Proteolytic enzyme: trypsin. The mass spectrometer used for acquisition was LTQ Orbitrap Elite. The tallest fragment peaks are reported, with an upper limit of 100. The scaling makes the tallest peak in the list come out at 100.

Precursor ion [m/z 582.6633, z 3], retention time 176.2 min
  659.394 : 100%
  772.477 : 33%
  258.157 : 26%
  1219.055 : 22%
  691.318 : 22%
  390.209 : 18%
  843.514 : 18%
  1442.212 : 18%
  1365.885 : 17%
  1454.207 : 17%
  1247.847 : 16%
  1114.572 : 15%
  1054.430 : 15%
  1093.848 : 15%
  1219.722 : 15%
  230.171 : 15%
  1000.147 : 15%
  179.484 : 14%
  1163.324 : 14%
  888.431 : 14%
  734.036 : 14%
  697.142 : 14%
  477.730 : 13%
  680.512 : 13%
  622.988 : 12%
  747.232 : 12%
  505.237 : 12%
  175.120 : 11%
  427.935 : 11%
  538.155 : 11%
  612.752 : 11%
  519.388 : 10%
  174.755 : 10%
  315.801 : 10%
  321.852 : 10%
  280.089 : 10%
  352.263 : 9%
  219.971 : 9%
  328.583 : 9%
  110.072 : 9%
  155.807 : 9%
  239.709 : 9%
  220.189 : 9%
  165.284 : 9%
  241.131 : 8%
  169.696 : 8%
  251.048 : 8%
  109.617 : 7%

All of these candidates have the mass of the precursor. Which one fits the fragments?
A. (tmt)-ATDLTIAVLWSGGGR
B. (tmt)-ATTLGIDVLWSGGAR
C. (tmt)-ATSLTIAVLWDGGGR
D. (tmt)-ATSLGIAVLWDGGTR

D - (tmt)-ATSLGIAVLWDGGTR. b and y ions matched: 1 for A, 1 for B, 1 for C and 7 for D.

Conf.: confident, 99%
Annotated peaks: y1 = 175.120, whole tag = 230.171, y2-H2O = 258.157, y4 = 390.209, y5 = 505.237, b5 = 659.394, y6 = 691.318, b6 = 772.477, b7 = 843.514